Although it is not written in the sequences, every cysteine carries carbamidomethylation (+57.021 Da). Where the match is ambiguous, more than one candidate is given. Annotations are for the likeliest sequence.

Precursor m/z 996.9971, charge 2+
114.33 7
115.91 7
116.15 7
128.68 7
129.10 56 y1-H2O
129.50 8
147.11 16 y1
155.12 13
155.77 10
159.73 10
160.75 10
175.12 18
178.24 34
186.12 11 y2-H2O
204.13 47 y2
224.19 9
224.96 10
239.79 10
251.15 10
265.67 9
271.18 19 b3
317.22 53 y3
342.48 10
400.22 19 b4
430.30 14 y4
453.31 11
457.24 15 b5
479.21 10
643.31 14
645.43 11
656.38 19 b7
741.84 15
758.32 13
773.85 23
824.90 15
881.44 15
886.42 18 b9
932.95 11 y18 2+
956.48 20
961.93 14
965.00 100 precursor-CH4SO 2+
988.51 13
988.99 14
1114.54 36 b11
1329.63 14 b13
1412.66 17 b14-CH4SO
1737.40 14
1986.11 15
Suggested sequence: KAAEGAKDDLDNTM(ox)SLLGK
Conf.: 99%
Modified residues: oxidation on M14; Elemental formula: C82H141N23O32S; Monoisotopic mass: 1991.9834 Da; Backbone bonds with an ion: 12 of 18; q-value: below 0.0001; Order not shown by the fragments: A6-K7, L10-D11, N12-T13, M14-S15

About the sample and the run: The sample derives from Prevotella intermedia ATCC 25611 = DSM 20706. Conditions of this sample: strain: ATCC 25611; medium: brain-heart infusion and tryptic soy broth with hemin, vitamin K and cysteine; time: 24 h growth. The digesting enzyme was trypsin. The instrument was Orbitrap Fusion Lumos.